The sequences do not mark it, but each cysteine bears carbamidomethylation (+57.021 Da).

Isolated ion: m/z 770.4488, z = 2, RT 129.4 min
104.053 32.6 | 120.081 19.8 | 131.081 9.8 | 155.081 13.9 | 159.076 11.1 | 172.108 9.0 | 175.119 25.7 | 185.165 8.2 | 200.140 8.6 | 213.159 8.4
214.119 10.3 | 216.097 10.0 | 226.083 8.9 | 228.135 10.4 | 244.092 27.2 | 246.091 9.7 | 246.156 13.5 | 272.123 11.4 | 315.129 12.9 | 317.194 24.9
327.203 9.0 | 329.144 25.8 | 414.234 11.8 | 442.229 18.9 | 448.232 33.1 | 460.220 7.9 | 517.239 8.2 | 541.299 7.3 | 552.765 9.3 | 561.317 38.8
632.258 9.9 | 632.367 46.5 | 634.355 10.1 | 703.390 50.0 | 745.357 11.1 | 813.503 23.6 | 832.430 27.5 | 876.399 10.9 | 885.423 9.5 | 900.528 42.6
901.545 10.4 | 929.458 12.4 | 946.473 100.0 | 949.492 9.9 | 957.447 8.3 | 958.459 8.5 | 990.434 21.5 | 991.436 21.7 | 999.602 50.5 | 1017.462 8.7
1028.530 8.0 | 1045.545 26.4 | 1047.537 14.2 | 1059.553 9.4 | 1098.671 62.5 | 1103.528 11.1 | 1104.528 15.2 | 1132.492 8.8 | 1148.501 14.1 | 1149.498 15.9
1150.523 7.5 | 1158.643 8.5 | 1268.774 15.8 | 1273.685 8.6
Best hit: DGVGIVVSPLIALMR
Posterior probability: 0.99
Elemental formula: C69H122N18O19S | Mass error: -1.5 ppm | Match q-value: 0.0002 | Observed mass: 1538.883 Da | Order not fixed by the main ion series: D1-V3, P9-M14
Assigned peaks: 104.053 is imm. M; 175.119 is y1; 214.119 is internal GVG; 272.123 is b3; 327.203 is internal GVGI; 329.144 is b4; 414.234 is a5; 442.229 is b5; 541.299 is b6; 813.503 is y7; 900.528 is y8; 999.602 is y9; 1098.671 is y10; 1268.774 is y12
Another precursor seems to contribute: GTPGFSGADLMNLVNEAALMAAR [z=3] - 159.076 is b2; 246.156 is y2; 317.194 is y3; 448.232 is y4; 460.220 is b5; 561.317 is y5; 703.390 is y7; 832.430 is y8; 946.473 is y9; 1045.545 is y10; 1148.501 is b12

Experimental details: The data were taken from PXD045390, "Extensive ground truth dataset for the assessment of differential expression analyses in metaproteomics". For digestion, trypsin was used. How were the spectra acquired? On Orbitrap Exploris 480, using HCD.